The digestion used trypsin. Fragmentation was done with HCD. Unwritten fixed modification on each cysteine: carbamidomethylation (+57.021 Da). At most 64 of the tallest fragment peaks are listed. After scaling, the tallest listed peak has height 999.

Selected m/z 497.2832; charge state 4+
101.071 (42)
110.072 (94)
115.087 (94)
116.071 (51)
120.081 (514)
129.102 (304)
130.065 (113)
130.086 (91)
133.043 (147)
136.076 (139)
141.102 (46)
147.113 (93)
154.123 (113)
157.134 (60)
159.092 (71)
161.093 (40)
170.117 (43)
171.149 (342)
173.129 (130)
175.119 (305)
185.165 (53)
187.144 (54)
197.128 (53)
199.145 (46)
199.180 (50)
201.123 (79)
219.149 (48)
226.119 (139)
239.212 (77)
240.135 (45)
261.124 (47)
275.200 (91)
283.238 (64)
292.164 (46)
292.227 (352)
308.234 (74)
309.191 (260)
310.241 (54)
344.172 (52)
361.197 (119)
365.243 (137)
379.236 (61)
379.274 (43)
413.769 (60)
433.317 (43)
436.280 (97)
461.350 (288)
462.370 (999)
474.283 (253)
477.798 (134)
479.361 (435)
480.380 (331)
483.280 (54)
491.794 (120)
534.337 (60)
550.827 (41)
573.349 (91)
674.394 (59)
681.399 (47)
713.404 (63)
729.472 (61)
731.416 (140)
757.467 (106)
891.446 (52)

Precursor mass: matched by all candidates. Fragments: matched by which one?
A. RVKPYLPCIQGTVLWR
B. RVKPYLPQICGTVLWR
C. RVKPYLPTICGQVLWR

B fits best.

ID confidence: 0.99
Fragment assignments: y1 (175.119), y2 (361.197), y3 (474.283), y4 (573.349), y5 (674.394), y6 (731.416), y7 (891.446), b6 (757.467), b6++ (379.236), b8++ (491.794), y2-NH3 (344.172), y6-H2O (713.404), b2-NH3++ (120.081), b8-NH3++ (483.280), a6 (729.472), immonium Q (101.071), immonium C(cam) (133.043), immonium Y (136.076), immonium W (159.092)